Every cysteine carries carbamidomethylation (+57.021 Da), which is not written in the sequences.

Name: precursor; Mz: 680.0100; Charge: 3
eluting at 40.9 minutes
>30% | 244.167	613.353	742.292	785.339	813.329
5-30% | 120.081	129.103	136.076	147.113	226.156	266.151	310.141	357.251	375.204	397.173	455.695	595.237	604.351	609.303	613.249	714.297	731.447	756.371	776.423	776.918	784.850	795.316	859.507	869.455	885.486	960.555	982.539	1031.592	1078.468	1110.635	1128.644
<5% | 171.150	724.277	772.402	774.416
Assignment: PPDSSEEAPPATQNFIIPK
How sure: 99%
Alternatives: none in contention
Molecular formula: C91H140N22O31 | Cleavages seen: 13 of 18 | Observed mass: 2037.008 Da | Residues whose order the peaks leave open: P1-D3, S5-E6, N14-I16
Fragment ions: 813.329 (b8) | 244.167 (y2) | 742.292 (b7) | 613.353 (y11++) | 785.339 (a8) | 1128.644 (y10) | 613.249 (b6) | 795.316 (b8-H2O) | 129.103 (y1-H2O) | 357.251 (y3) | 960.555 (y8) | 226.156 (y2-H2O) | 310.141 (b3) | 147.113 (y1) | 1078.468 (b11) | 604.351 (y11-H2O++) | 397.173 (b4) | 731.447 (y6) | 609.303 (internal PPATQN) | 375.204 (internal NFI) | 266.151 (internal APP) | 859.507 (y7) | 714.297 (a7) | 1031.592 (y9) | 1110.635 (y10-H2O) | 595.237 (b6-H2O) | 120.081 (F immonium) | 724.277 (b7-H2O)

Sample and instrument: Species of origin: Homo sapiens. The data were collected using HCD fragmentation.